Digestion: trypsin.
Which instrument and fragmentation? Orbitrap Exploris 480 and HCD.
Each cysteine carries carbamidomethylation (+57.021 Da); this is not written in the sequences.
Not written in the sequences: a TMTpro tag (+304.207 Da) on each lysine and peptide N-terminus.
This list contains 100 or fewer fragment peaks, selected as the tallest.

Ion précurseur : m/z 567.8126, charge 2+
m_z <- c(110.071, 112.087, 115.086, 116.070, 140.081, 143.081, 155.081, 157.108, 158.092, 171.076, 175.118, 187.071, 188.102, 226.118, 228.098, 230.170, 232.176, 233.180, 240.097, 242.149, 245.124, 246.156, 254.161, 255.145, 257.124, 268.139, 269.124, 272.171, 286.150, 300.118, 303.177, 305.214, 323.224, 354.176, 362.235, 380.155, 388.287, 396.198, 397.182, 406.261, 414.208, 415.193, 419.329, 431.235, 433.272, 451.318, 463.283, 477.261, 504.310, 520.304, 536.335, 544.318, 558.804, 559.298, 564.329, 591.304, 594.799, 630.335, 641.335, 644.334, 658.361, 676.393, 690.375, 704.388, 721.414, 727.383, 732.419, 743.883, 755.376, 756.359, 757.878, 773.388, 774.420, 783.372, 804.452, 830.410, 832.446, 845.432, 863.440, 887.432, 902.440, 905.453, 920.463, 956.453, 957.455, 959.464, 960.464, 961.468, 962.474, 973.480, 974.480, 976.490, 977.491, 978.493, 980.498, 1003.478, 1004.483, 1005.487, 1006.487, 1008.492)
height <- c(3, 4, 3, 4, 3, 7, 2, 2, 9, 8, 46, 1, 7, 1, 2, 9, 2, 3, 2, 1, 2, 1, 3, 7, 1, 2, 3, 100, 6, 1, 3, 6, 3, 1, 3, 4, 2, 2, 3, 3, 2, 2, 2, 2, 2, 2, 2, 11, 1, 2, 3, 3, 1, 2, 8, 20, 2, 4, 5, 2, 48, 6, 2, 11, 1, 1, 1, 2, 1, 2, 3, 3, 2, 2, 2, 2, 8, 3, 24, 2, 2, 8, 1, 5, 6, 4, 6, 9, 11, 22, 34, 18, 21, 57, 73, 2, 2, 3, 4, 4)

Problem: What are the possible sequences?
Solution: GDNLQQR
Conf.: 99%

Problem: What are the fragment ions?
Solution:
imm. R-NH3: 112.09
y1-H2O: 157.11
y1-NH3: 158.09
y1: 175.12
y2-NH3: 286.15
y2: 303.18
tag ion: 305.21
b1: 362.24
y3-NH3: 414.21
y3: 431.24
b2: 477.26
y4: 544.32
prec-H2O²⁺: 558.80
prec-NH3²⁺: 559.30
b3: 591.30
y5-NH3: 641.34
y5: 658.36
a4: 676.39
b4: 704.39
y6-H2O: 755.38
y6-NH3: 756.36
y6: 773.39
a5: 804.45
b5: 832.45

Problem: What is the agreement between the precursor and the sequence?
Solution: The error is -0.6 ppm, given a calculated m/z of 567.8130.